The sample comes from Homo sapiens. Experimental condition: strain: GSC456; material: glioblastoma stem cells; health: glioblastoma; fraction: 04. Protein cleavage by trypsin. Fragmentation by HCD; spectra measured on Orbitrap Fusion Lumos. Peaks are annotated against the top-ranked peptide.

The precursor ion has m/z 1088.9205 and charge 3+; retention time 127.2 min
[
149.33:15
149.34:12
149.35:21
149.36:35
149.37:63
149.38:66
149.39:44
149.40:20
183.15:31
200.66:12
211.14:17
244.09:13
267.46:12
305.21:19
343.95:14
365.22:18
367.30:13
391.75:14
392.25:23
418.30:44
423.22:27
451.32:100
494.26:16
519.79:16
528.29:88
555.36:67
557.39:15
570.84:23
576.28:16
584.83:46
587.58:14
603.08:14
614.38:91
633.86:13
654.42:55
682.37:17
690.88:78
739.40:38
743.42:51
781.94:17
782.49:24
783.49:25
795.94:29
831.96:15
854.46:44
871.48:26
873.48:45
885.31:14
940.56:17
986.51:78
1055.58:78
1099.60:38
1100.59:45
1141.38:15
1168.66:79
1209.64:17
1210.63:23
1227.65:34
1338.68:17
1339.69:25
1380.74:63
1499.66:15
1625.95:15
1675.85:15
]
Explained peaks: 183.15 is int(LP-CO), 211.14 is int(LP), 244.09 is int(DQ), 305.21 is intact tag, 391.75 is b4++, 418.30 is b1+, 423.22 is int(LPDP), 451.32 is y1+, 494.26 is int(PDPIA), 528.29 is b7++, 555.36 is b2+, 584.83 is b8++, 614.38 is y2+, 654.42 is b3+, 682.37 is b10-NH3++, 690.88 is b10++, 739.40 is b11++, 743.42 is y3+, 782.49 is b4+, 795.94 is b12++, 854.46 is y4-NH3+, 871.48 is y4+, 873.48 is b14-NH3++, 940.56 is b6+, 986.51 is y5+, 1055.58 is b7+, 1099.60 is y6+, 1100.59 is y6+ iso1, 1168.66 is b8+, 1209.64 is y7-H2O+, 1210.63 is y7-NH3+, 1227.65 is y7+, 1338.68 is y8-NH3+, 1339.69 is y8-NH3+ iso1, 1380.74 is b10+
Hits:
#1 [TMTpro]-IHVQGTDLPDPIATFQQLDQEYK[TMTpro]	confident, 99%
Mods: a TMTpro tag on the N-terminus and a TMTpro tag on K23
Formula: C135[13C]14H232N32[15N]4O45
Calculated mass: 3263.7323 Da
Error: +2.2 ppm
Matched intensity: 71%
Cleavages seen: 17 of 22
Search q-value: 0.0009
Precursor neutral mass: 3263.740 Da
Order taken from the database: G5-T6, P9-D10, A13-Q16